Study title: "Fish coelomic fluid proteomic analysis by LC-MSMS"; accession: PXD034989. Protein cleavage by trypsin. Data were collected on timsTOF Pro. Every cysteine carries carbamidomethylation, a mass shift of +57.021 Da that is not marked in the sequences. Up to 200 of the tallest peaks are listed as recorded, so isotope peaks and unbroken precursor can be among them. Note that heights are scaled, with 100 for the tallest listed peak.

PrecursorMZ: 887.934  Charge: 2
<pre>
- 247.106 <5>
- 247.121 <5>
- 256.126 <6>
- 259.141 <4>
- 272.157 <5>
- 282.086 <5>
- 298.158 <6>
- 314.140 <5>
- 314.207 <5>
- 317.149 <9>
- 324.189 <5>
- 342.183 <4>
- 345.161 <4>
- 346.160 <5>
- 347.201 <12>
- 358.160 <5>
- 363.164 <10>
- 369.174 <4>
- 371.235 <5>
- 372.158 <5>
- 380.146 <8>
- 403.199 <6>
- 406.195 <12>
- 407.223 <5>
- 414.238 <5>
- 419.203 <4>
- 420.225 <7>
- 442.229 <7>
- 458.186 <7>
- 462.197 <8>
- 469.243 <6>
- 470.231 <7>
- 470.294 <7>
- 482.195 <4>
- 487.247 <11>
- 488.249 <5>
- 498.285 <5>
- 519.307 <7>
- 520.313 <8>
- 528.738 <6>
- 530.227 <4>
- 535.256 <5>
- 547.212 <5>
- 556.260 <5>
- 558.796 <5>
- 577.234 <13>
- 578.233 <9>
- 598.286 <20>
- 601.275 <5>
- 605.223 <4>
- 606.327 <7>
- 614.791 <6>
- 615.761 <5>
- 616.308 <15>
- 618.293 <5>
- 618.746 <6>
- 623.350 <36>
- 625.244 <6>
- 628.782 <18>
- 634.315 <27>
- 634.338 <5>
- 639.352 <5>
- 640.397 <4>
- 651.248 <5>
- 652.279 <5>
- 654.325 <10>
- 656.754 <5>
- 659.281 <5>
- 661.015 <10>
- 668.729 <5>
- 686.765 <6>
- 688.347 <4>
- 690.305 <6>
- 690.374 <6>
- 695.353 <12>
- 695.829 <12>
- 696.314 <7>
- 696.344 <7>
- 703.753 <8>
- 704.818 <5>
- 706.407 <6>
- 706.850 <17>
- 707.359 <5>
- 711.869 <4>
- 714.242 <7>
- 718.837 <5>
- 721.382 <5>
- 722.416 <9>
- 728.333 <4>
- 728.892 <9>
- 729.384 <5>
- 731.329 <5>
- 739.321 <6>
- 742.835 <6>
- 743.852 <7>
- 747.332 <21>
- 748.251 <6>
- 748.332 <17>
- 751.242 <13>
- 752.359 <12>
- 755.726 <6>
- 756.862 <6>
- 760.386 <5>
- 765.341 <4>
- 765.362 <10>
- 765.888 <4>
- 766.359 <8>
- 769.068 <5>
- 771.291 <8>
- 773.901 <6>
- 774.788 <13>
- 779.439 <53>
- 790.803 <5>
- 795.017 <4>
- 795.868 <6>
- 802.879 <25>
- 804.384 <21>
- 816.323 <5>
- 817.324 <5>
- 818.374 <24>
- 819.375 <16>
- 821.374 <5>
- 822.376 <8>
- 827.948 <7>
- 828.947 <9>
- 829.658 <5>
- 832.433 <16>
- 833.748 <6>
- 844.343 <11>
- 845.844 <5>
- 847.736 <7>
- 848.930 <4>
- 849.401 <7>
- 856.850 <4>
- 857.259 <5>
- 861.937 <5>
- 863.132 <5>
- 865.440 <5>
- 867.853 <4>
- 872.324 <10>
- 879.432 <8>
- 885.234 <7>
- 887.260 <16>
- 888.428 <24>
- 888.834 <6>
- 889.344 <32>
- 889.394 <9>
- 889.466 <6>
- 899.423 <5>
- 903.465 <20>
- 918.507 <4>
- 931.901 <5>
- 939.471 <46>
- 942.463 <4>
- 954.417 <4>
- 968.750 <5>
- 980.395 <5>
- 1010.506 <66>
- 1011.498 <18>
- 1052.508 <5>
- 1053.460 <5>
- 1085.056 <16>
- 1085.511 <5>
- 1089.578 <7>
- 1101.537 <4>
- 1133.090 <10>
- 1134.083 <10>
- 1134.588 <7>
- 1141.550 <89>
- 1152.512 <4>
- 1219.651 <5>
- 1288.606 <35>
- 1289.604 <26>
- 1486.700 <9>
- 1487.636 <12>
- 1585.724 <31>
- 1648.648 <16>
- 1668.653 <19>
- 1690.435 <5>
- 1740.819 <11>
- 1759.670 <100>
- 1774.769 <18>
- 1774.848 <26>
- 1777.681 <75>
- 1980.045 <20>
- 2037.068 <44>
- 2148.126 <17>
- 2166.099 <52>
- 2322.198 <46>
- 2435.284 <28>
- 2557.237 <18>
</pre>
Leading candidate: AVTNTFMACGVLYATR, probability 99%
Chemical formula: C77H123N21O23S2
Calculated monoisotopic mass: 1773.8542 Da
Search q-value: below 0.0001
Precursor neutral mass: 1773.853 Da
Residues whose order the peaks leave open: A1-V2, N4-T5, L12-Y13, A14-R16
Ion assignments:
- y3, 347.201
- y5, 623.350
- y6, 722.416
- y7, 779.439
- y8, 939.471
- y8++, 470.231
- y9, 1010.506
- y10, 1141.550
- y11, 1288.606
- y13++, 752.359
- y14++, 802.879
- b3, 272.157
- b5, 487.247
- b6, 634.315
- b7, 765.362
- b10, 1053.460
- b11, 1152.512
- y2-NH3, 259.141
- y5-NH3, 606.327
- y13-NH3, 1486.700
- y13-NH3++, 743.852
- b4-NH3, 369.174
- b5-H2O, 469.243
- b6-H2O, 616.308
- b7-H2O, 747.332
- b8-H2O, 818.374
- p-NH3++, 879.432
- p, 1774.848
- NTF internal, 363.164
- b5 iso1, 488.249
- b7-H2O iso1, 748.332
- b7 iso1, 766.359
- b8-H2O iso1, 819.375
- y11 iso1, 1289.604